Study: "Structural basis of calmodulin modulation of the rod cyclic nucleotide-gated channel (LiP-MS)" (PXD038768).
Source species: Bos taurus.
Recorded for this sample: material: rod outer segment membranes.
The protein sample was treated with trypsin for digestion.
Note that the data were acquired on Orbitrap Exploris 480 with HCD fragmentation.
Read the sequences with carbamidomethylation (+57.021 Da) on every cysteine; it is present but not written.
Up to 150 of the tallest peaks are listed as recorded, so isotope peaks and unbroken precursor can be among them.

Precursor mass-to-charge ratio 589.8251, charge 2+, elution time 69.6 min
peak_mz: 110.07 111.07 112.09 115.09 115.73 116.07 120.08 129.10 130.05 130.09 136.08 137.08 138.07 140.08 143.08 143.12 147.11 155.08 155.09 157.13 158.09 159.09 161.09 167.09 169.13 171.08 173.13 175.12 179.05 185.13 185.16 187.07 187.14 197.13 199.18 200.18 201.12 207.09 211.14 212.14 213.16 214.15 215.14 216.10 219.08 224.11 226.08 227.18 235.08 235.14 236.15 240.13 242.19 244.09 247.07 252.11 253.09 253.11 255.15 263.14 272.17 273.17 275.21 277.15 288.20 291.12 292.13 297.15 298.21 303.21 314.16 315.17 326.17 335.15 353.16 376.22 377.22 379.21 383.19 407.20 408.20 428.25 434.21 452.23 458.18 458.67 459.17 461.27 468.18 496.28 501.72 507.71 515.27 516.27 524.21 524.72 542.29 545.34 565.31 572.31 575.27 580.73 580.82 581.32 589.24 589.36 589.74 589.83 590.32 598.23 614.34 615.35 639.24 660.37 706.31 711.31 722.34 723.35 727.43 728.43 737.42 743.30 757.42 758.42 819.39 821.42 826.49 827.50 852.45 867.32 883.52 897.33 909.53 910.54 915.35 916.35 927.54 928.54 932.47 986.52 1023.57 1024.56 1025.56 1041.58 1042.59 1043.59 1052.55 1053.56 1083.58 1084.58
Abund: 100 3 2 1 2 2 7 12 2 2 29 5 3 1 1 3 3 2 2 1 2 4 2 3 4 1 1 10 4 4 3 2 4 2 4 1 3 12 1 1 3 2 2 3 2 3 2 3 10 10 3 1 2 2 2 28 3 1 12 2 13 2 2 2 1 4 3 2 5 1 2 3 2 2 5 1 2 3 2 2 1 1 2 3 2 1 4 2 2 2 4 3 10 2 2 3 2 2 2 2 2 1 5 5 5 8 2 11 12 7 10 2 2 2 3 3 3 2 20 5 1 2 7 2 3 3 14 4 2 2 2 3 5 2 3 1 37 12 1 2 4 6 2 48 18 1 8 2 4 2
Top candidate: HNTVLVGWPR, confident
Modifications: none | Theoretical neutral mass: 1177.6356 Da | Matched intensity: 58% | Bonds covered: 8 of 9 | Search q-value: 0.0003 | Neutral mass: 1177.636 Da | Termini: one end was not made by the enzyme | Order not fixed by the main ion series: G7-W8
Peak assignments:
- 110.07: immonium H
- 111.07: immonium H isotope
- 112.09: immonium R-NH3
- 158.09: y1-NH3
- 159.09: immonium W
- 173.13: int TV-CO
- 175.12: y1
- 185.16: int VL-CO
- 201.12: int TV
- 213.16: int VL
- 216.10: int NT
- 224.11: a2
- 235.08: b2-NH3
- 252.11: b2
- 253.11: b2 isotope
- 255.15: y2-NH3
- 272.17: y2
- 273.17: y2 isotope
- 297.15: int NTV-H2O
- 315.17: int NTV
- 335.15: b3-H2O
- 353.16: b3
- 428.25: int NTVL
- 434.21: b4-H2O
- 452.23: b4
- 515.27: y4
- 516.27: y4 isotope
- 565.31: b5
- 580.82: precursor-H2O 2+
- 581.32: precursor-NH3 2+
- 589.83: precursor 2+
- 614.34: y5
- 615.35: y5 isotope
- 727.43: y6
- 728.43: y6 isotope
- 826.49: y7
- 827.50: y7 isotope
- 909.53: y8-H2O
- 910.54: y8-H2O isotope
- 927.54: y8
- 928.54: y8 isotope
- 986.52: b9-H2O
- 1023.57: y9-H2O
- 1024.56: y9-NH3
- 1025.56: y9-NH3 isotope
- 1041.58: y9
- 1042.59: y9 isotope
- 1043.59: y9 2nd isotope